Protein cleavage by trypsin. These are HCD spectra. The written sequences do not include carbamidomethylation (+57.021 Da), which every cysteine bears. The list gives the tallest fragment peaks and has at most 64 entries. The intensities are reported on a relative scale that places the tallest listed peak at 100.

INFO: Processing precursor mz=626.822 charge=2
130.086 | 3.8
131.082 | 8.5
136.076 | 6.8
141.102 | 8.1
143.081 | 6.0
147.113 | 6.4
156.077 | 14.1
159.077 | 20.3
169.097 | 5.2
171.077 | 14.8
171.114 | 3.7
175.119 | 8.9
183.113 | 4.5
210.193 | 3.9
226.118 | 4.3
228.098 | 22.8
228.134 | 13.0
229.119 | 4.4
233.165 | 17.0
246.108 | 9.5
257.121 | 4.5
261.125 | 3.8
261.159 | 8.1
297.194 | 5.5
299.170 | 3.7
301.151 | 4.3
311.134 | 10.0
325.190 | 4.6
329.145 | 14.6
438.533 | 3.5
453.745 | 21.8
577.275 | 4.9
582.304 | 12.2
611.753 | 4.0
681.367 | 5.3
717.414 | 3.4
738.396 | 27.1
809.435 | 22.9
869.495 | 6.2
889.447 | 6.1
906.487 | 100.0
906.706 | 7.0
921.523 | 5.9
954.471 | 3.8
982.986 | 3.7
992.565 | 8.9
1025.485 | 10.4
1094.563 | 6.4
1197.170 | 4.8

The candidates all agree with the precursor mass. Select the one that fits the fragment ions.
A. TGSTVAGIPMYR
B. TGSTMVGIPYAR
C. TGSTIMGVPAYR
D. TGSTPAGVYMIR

(D)
Matching the b and y ions to the spectrum gives 6 for A, 7 for B, 6 for C and 10 for D.

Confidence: 99%
Identified fragments:
mz,ion
175.119,y1
582.304,y4
681.367,y5
738.396,y6
809.435,y7
906.487,y8
453.745,y8 2+
1094.563,y10
159.077,b2
246.108,b3
228.098,b3-H2O
329.145,b4-H2O
131.082,a2
141.102,internal PA-CO
169.097,internal PA
226.118,internal PAG
228.134,internal AGV
325.190,internal PAGV
136.076,Y immonium